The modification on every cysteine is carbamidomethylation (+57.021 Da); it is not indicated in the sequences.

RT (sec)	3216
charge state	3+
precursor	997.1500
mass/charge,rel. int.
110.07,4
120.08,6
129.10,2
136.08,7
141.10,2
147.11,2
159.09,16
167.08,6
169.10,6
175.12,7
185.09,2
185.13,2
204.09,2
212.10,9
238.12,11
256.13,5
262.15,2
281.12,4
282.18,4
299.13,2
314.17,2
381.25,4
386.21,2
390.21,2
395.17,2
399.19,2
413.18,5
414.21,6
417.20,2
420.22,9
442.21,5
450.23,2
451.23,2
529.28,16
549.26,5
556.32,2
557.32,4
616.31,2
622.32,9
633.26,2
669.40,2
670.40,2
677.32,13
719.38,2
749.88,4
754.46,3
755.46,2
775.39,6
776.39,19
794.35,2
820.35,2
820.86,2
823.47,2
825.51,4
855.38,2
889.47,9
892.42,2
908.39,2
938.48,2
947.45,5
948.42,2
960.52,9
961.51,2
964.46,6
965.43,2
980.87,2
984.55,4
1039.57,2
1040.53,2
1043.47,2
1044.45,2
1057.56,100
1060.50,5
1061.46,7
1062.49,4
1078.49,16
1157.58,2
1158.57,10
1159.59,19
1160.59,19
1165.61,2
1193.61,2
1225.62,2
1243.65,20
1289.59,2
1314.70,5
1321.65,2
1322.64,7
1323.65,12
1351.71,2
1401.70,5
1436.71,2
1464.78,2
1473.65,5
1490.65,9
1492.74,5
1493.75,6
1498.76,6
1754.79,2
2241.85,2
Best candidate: IGPGSGFSNFNPNSNPSAWPALVQEGTSR with an M+1 precursor
Match confidence: strong, 90%
Modifications: none
Molecular formula: C131H194N38O43
Calculated monoisotopic mass: 2987.4162 Da
Matched intensity: 66%
Cleavages seen: 17 of 28
Protein match: Trinucleotide repeat-containing gene 6B protein (TNRC6B, Q9UPQ9)
Protein positions: 293-321
Neutral mass: 2988.428 Da (M+1 peak)
Residues whose order the peaks leave open: I1-F7, S8-F10, P12-N13, S14-N15, G26-T27
Peak assignments: 175.12 [y1], 262.15 [y2], 420.22 [y4], 549.26 [y5], 677.32 [y6], 776.39 [y7], 889.47 [y8], 960.52 [y9], 1057.56 [y10], 529.28 [y10^2], 1243.65 [y11], 622.32 [y11^2], 1314.70 [y12], 1401.70 [y13], 1498.76 [y14], 749.88 [y14^2], 616.31 [b7], 964.46 [b10], 1078.49 [b11], 1289.59 [b13], 1490.65 [b15], 1039.57 [y10-18], 1040.53 [y10-17], 1225.62 [y11-18], 947.45 [y18-17^2], 451.23 [b6-18], 1060.50 [b11-18], 1061.46 [b11-17], 1473.65 [b15-17], 141.10 [internal-PA-28], 167.08 [internal-PS-18], 169.10 [internal-PA], 185.09 [internal-PS], 185.13 [internal-AL], 212.10 [internal-NP], 238.12 [internal-PSA-18], 256.13 [internal-PSA], 281.12 [internal-PNS-18], 282.18 [internal-PAL], 299.13 [internal-PNS], 381.25 [internal-PALV], 413.18 [internal-NPNS], 120.08 [imm F], 159.09 [imm W]

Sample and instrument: The sample analysed here came from Homo sapiens. The proteins underwent trypsin digestion. Fragmentation technique: HCD.